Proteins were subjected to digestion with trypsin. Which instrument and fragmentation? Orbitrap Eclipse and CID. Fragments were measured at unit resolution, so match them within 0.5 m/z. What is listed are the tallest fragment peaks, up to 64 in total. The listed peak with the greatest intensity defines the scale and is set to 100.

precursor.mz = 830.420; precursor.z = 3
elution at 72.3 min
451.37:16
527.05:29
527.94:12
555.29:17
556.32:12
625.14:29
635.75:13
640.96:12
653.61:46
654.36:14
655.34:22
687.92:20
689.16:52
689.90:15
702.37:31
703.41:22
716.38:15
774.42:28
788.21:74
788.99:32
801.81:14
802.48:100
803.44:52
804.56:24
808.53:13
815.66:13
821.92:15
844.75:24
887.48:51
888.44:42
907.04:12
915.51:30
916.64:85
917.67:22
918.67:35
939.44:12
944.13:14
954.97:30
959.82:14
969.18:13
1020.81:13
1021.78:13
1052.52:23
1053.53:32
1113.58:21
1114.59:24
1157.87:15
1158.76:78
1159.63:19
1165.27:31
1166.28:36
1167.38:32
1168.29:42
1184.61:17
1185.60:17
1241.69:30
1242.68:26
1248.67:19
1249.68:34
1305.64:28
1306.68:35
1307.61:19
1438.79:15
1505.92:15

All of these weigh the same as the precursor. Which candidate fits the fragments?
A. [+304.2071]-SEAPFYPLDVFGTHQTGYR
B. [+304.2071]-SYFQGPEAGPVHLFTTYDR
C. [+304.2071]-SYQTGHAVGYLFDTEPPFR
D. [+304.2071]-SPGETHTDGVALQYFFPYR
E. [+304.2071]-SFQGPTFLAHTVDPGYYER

Option B. b and y ions matched: 4 for A, 22 for B, 2 for C, 4 for D and 4 for E.

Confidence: confident
Fragment ions: 655.34 (y5+), 915.51 (y7+), 1052.52 (y8+), 527.05 (y8++), 1248.67 (y10+), 625.14 (y10++), 1305.64 (y11+), 653.61 (y11++), 689.16 (y12++), 1505.92 (y13+), 801.81 (y14++), 555.29 (b2+), 702.37 (b3+), 887.48 (b5+), 1113.58 (b7+), 1184.61 (b8+), 1241.69 (b9+), 788.21 (b12++), 844.75 (b13++), 1242.68 (b9+ 13C)